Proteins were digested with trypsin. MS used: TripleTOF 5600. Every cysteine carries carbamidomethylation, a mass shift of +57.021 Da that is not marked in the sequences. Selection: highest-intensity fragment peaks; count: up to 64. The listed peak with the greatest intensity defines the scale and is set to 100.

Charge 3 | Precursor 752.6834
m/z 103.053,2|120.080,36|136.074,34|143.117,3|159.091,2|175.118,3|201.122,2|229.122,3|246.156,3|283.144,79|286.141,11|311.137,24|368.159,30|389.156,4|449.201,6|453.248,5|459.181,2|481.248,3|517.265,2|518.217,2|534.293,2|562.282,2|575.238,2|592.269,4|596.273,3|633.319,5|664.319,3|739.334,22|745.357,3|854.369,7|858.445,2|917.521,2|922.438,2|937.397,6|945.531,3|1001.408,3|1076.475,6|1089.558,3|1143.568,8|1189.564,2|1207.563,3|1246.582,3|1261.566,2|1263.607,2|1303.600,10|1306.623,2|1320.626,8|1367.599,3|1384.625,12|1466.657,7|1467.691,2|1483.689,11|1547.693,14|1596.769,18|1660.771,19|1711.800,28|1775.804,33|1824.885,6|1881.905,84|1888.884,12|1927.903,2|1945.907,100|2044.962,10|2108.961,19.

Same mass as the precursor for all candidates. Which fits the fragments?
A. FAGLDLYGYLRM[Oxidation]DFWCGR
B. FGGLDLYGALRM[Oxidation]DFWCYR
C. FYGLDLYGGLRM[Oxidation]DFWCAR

Candidate C. Matched b and y ions per candidate: 2 for A, 2 for B and 17 for C.

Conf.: 99%
Peak labels: Imm-F 120.080, Imm-Y 136.074, Imm-W 159.091, y1 175.118, y2 246.156, a2 283.144, int(GLD) 286.141, b2 311.137, b3 368.159, y3-NH3 389.156, int(YGLD) 449.201, a4 453.248, b4 481.248, y4-NH3 575.238, y4 592.269, b5 596.273, y5 739.334, y6 854.369, y7-CH4SO 937.397, y7 1001.408, y10-CH4SO 1263.607, y11-CH4SO 1320.626, y11-NH3 1367.599, y11 1384.625, y12-CH4SO 1483.689, y12 1547.693, y13-CH4SO 1596.769, y13 1660.771, y14-CH4SO 1711.800, y14 1775.804, y15-CH4SO 1824.885, y16-CH4SO 1881.905, y15 1888.884, y16-H2O 1927.903, y16 1945.907, y17-CH4SO 2044.962, y17 2108.961